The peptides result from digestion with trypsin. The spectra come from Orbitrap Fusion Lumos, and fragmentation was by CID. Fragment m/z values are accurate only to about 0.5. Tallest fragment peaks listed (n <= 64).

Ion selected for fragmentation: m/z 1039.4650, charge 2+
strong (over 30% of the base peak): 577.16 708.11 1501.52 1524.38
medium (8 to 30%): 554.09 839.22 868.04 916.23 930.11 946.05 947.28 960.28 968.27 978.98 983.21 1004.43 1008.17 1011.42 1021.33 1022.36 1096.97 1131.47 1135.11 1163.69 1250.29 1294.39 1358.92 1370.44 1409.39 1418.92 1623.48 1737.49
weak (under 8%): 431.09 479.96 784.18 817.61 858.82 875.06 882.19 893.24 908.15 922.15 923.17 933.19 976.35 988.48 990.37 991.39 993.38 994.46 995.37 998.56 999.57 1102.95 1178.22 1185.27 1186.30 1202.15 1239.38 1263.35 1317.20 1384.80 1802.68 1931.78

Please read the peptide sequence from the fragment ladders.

Precursor record: m/z 1039.4650 | charge 2+ | neutral mass 2076.915 Da.

The y ladder begins at 19.018 (water plus a proton) and is read from the C-terminus:
y(n) 479.96: +460.94 = a stretch of undetermined residues
y(n) 577.16: +97.20 = P
y(n) 708.11: +130.95 = M
y(n) 839.22: +131.11 = M
y(n) 968.27: +129.05 = E
y(n) 1131.47: +163.20 = Y
y(n) 1294.39: +162.92 = Y
y(n) 1409.39: +115.00 = D
y(n) 1524.38: +114.99 = D
y(n) 1623.48: +99.10 = V
y(n) 1737.49: +114.01 = N
Spacing between the final y ion and MH+: 340.43 = a stretch of undetermined residues

b ions in order from the N-terminus, measured from a proton (1.007):
b(n) 554.09: +553.08 = a stretch of undetermined residues
b(n) 784.18: +230.09 = maybe D + D, or E + T, or M + V; order not shown
b(n) 947.28: +163.10 = Y
b(n) 1239.38: +292.10 = maybe E + Y; order not shown
b(n) 1370.44: +131.06 = M
b(n) 1501.52: +131.08 = M
b(n) 1802.68: +301.16 = maybe D + W; order not shown
b(n) 1931.78: +129.10 = E
Interval from the last b ion to the full peptide (MH+ less H2O): 128.13 = K/Q

The complement of y 479.96 lies 203.71 from b 1802.68: maybe F + G, or G + M(+15.99); order not shown

The steps fix [340.43 Da]NVDDYYEMMP[203.71 Da]E(K/Q), where a mass stands for residues that they leave open.

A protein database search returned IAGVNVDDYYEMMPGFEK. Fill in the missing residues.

340.43 Da is IAGV, whose residues add up to 340.211.
203.71 Da is GF, whose residues add up to 204.090.
Calculated mass 2076.917 Da; observed 2076.915 Da.

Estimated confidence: 0.99
Peaks accounted for: 479.96 = y_4; 554.09 = b_6; 577.16 = y_5; 708.11 = y_6; 784.18 = b_8; 839.22 = y_7; 947.28 = b_9; 968.27 = y_8; 983.21 = y_17 2+; 1131.47 = y_9; 1239.38 = b_11; 1294.39 = y_10; 1370.44 = b_12; 1409.39 = y_11; 1501.52 = b_13; 1524.38 = y_12; 1623.48 = y_13; 1737.49 = y_14; 1802.68 = b_16; 1931.78 = b_17